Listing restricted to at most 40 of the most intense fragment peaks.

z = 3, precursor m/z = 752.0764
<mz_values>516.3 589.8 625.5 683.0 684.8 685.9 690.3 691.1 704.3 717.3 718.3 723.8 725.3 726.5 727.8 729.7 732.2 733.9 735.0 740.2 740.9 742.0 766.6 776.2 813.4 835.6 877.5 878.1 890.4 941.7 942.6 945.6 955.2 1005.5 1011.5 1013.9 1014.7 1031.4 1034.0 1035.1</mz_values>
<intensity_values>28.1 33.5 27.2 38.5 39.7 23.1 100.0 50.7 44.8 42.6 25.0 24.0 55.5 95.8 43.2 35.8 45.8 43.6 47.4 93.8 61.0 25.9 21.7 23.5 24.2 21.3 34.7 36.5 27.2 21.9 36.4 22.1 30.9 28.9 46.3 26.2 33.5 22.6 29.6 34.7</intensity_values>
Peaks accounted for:
* 704.3 = y6+
* 890.4 = y8+ +SV
* 1005.5 = y9+ +D
* 1031.4 = b9+
* 516.3 = b9++
* 589.8 = b10++ +F
* 625.5 = b11++ +A
* 683.0 = b12++ +D
* 726.5 = b13++ +S
* 776.2 = b14++ +V
* 1011.5 = b18++
* 945.6 = b17-H2O++
Top hit: (cam)-GLLQNVHLVFADSVEDILSK
Certainty: 0.35
Other contenders: another sequence or form 0.65

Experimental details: Proteins were cut into peptides with trypsin. Peptides were fragmented with CID. Expect fragment mass errors of up to 0.5 m/z.